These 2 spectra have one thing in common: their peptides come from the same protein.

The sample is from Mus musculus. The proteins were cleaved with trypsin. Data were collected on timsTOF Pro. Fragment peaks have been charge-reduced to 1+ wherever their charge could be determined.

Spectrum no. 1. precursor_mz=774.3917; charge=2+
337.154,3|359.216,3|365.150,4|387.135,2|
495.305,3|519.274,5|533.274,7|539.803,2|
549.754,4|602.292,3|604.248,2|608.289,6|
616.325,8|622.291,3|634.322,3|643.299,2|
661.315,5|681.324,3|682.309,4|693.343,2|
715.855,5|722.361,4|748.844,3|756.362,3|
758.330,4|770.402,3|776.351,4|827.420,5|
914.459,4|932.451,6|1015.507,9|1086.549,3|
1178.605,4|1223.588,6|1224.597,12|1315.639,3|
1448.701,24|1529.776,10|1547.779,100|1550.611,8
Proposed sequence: VPQHATSGPGPADVSK (confident, 99%)
What each peak is: 519.274 = y5 | 616.325 = y6 | 770.402 = y8 | 827.420 = y9 | 914.459 = y10 | 1015.507 = y11 | 1086.549 = y12 | 1223.588 = y13 | 1448.701 = y15 | 533.274 = b5 | 634.322 = b6 | 932.451 = b10 | 608.289 = b13^2+ | 715.855 = y15-18^2+ | 1547.779 = precursor | 622.291 = int. PQHATS

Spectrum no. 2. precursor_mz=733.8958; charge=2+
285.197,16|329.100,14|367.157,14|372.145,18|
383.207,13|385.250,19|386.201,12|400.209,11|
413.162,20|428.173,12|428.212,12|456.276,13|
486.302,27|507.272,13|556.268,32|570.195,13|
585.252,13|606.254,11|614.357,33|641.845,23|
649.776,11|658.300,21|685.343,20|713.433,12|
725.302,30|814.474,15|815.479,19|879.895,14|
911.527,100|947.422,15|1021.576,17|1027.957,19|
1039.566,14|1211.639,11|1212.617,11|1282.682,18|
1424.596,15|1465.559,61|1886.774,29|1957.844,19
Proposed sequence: ALAGDQPTVQTPLR (confident, 99%)
What each peak is: 385.250 = y3 | 486.302 = y4 | 614.357 = y5 | 713.433 = y6 | 814.474 = y7 | 911.527 = y8 | 456.276 = y8^2+ | 1211.639 = y11 | 1282.682 = y12 | 641.845 = y12^2+ | 428.212 = b5 | 556.268 = b6 | 1021.576 = y9-18

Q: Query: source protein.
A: Filamin-A (Flna, Q8BTM8).